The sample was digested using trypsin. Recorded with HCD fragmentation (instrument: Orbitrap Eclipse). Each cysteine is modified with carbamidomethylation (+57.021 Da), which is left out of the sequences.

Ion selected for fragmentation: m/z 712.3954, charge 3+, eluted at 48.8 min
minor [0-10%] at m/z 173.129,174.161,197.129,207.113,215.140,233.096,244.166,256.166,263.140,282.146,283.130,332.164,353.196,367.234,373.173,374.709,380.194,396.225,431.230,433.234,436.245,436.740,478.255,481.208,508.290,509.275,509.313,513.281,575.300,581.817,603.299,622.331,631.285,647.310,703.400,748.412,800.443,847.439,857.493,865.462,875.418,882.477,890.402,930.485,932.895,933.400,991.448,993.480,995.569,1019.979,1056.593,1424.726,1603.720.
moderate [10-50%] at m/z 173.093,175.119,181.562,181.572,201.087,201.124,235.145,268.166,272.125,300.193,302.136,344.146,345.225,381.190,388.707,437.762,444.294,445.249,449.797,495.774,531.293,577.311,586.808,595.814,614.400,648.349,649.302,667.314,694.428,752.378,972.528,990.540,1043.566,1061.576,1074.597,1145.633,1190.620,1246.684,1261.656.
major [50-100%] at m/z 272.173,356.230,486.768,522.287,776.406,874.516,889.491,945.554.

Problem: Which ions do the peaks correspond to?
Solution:
y1 +R	175.119
y2 +K(ac)	345.225
y3 +V	444.294
y4 +K(ac)	614.400
y5 2+ +P	356.230
y6 +Y	874.516
y6 2+	437.762
y7 +A	945.554
y8 +E	1074.597
y9 +A	1145.633
y10 +T	1246.684
b2 +TA	173.093
b4 +AH	381.190
b6 +PV	577.311
b7 +A	648.349
b8 +Q	776.406
b8 2+	388.707
b9 +L	889.491
b9 2+	445.249
b10 +T	990.540
b10 2+	495.774
b11 +A	1061.576
b11 2+	531.293
b12 +E	1190.620
b12 2+	595.814
b13 +A	1261.656
b14 +Y	1424.726
y5-NH3	694.428
y6-NH3	857.493
y8-H2O	1056.593
b8-NH3 2+	380.194
b9-H2O 2+	436.245
b9-NH3 2+	436.740
b10-H2O	972.528
b10-H2O 2+	486.768
b11-H2O	1043.566
b11-H2O 2+	522.287
b12-H2O 2+	586.808
b13-H2O 2+	622.331
a4	353.196
a8	748.412
internal PV	197.129
internal AE	201.087
internal LT	215.140
internal PK(ac)	268.166
internal AEA	272.125
internal TAE	302.136
internal AYP	332.164
internal PK(ac)V	367.234
internal TAEA	373.173
internal PVAQ	396.225
internal YPK(ac)	431.230
internal PVAQL	509.313

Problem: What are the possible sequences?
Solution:
* TAAHPVAQLTAEAYPK(ac)VK(ac)R: good

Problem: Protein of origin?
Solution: D-2-hydroxyglutarate--pyruvate transhydrogenase DLD3 (DLD3, P39976), residues 2 to 20.

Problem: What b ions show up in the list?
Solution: b2, b4, b6, b7, b8, b9, b10, b11, b12, b13 and b14.

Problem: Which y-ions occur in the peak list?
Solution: y1, y2, y3, y4, y5, y6, y7, y8, y9 and y10.

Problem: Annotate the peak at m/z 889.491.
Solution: The signal at m/z 889.491 corresponds to b9, namely the first 9 residues (TAAHPVAQL), charge 1+.